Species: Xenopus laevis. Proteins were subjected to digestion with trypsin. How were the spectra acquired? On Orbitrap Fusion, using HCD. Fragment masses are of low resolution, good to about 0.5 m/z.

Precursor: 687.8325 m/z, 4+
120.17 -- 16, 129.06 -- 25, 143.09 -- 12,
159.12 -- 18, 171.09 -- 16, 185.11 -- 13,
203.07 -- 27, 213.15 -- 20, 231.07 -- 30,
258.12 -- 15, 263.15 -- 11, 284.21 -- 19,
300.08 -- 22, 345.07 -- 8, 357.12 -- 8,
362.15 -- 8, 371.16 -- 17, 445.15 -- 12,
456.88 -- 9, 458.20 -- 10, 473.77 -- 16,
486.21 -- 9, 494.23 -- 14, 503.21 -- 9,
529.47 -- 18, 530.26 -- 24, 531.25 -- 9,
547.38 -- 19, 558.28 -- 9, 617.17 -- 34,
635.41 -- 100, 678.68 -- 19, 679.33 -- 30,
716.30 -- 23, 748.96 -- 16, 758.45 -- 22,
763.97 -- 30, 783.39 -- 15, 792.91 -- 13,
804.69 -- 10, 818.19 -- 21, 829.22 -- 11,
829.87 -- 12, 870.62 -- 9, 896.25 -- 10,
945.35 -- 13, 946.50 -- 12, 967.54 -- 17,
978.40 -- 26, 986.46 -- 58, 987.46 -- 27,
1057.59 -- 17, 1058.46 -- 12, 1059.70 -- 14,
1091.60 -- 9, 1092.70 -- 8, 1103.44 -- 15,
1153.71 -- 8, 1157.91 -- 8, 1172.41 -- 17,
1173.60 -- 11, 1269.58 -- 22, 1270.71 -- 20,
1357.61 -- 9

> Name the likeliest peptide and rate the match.
MVMPAWFDLMGLSPDAPEDEAGIKK (near certain)

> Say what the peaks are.
635.41: y12^2
986.46: y9
679.33: y13^2
231.07: b2
763.97: y15^2
203.07: a2
987.46: y9 13C
978.40: b8
129.06: y1-H2O
530.26: b5
716.30: b6
1269.58: y12
1270.71: y12 13C
213.15: b2-H2O
529.47: y10^2
159.12: Imm-W
1057.59: y10
120.17: Imm-F
258.12: y2-NH3
1058.46: y10 13C
829.87: y16^2
445.15: y4 or y8^2
1091.60: b9
531.25: b5 13C
362.15: b3
1092.70: b9 13C
345.07: b3-NH3

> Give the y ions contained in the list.
y9, y10, y12, y13, y15 and y16.